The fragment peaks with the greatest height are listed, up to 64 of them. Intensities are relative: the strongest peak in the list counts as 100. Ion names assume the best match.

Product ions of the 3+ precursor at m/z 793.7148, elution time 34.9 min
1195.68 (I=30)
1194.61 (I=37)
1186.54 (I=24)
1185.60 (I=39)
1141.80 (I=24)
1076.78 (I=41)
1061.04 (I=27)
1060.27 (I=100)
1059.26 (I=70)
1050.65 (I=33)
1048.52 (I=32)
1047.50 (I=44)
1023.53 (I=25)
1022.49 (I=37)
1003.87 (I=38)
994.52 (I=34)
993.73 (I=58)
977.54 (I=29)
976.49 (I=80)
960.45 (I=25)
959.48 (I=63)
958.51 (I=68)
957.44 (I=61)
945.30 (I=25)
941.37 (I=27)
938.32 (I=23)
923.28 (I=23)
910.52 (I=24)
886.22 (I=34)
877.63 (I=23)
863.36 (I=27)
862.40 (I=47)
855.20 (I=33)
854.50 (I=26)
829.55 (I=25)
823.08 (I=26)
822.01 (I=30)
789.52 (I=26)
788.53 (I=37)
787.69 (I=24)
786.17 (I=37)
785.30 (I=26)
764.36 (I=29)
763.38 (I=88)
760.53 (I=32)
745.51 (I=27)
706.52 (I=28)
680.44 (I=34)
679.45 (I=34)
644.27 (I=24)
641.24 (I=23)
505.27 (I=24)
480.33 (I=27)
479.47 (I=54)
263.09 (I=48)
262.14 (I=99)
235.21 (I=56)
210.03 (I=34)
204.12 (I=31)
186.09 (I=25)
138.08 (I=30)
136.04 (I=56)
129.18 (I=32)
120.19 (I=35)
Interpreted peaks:
262.14  y2 +SR
505.27  y4 +KD
763.38  y6 +EE
862.40  y7 +V
976.49  y8 +N
1047.50  y9 +A
1194.61  y10 +F
679.45  y11^2 +Y
822.01  y14^2 +GDL
886.22  y15^2 +K
993.73  y17^2 +SQ
1059.26  y18^2 +M
1022.49  b9
1185.60  b10 +Y
938.32  b16^2
235.21  a2
787.69  precursor-H2O^3
120.19  immonium F
136.04  immonium Y
764.36  y6 iso1
863.36  y7 iso1
977.54  y8 iso1
1023.53  b9 iso1
1048.52  y9 iso1
1186.54  b10 iso1
1195.68  y10 iso1
ID: VYMSQKGDLYFANVEEKDSR (high, 99%)
PTMs: none
Elemental formula: C104H159N27O35S
Theoretical neutral mass: 2378.1213 Da
Matched intensity: 46%
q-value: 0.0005
Protein's organism: Homo sapiens
Order not shown by the fragments: V1-Y2, S4-Q5, G7-L9, K17-D18, S19-R20

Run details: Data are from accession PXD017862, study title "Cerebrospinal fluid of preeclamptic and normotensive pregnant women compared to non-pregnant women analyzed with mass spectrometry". Material from Homo sapiens was analysed. Experimental condition: material: cerebrospinal fluid. Enzyme used for proteolysis: trypsin. Fragment spectra were generated by HCD and measured on Orbitrap Fusion Lumos. MS2 resolution: low (0.5 m/z tolerance).